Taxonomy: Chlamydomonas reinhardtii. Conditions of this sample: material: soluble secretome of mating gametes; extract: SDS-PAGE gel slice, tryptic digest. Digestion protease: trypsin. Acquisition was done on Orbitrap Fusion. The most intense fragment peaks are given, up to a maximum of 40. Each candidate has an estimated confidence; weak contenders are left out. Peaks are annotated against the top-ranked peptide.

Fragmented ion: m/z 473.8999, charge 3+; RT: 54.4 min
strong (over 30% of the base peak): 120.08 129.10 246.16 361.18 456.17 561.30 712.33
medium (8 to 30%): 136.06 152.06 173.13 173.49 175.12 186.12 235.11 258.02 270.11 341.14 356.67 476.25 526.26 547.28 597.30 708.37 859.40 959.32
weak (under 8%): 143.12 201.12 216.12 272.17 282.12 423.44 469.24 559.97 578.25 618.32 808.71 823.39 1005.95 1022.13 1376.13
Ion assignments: 175.12 -> y1; 246.16 -> y2; 361.18 -> y3; 561.30 -> y5; 708.37 -> y6; 823.39 -> y7; 469.24 -> b5; 526.26 -> b6; 597.30 -> b7; 712.33 -> b8; 356.67 -> b8++; 859.40 -> b9; 120.08 -> b3-H2O++; 173.13 -> int. SL-CO; 186.12 -> int. GK; 201.12 -> int. SL; 235.11 -> int. FS; 270.11 -> int. PDG; 341.14 -> int. PDGA; 456.17 -> int. PDGAD
Putative peptide: AGKPDGADFSLDAR (very high)
Modifications: none | Formula: C60H94N18O22 | Theoretical neutral mass: 1418.6790 Da | Precursor error: -0.8 ppm | Share of listed intensity explained: 74% | Bond coverage: 8 of 13 | From protein: Uncharacterized protein (CHLRE_07g319300v5, A0A2K3DIY0) | Protein positions: 330-343 | Protein's organism: Chlamydomonas reinhardtii | Observed mass: 1418.678 Da